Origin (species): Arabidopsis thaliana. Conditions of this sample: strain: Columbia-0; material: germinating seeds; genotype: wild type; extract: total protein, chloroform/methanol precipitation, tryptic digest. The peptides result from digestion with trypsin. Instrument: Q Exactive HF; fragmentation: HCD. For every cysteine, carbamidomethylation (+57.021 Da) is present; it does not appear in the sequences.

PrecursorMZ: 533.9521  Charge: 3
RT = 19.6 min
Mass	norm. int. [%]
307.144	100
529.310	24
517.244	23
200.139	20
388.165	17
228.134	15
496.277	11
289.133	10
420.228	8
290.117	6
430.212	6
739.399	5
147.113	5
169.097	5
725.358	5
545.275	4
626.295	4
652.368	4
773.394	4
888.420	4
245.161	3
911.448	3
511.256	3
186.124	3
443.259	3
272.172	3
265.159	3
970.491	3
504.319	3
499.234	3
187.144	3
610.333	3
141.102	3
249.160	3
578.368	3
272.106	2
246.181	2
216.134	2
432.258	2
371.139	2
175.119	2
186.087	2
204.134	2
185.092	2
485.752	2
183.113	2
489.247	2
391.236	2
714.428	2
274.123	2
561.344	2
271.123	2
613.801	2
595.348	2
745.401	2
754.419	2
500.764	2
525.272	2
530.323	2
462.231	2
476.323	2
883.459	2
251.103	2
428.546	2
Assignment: KVYIGQGDSGVSYVK (probable, 90%)
Monoisotopic mass: 1598.8304 Da
Bond coverage: 10 of 14
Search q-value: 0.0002
Measured neutral mass: 1598.834 Da
Residues the ladder does not order: K1-Y3, G7-D8, S12-Y13
Assignments:
mz,ion
147.113,y1
246.181,y2
272.172,b5-H2O(2+)
391.236,b3
476.323,a4
496.277,y4
504.319,b4
511.256,y10-H2O(2+)
561.344,b5
595.348,y5
652.368,y6
739.399,y7
911.448,y9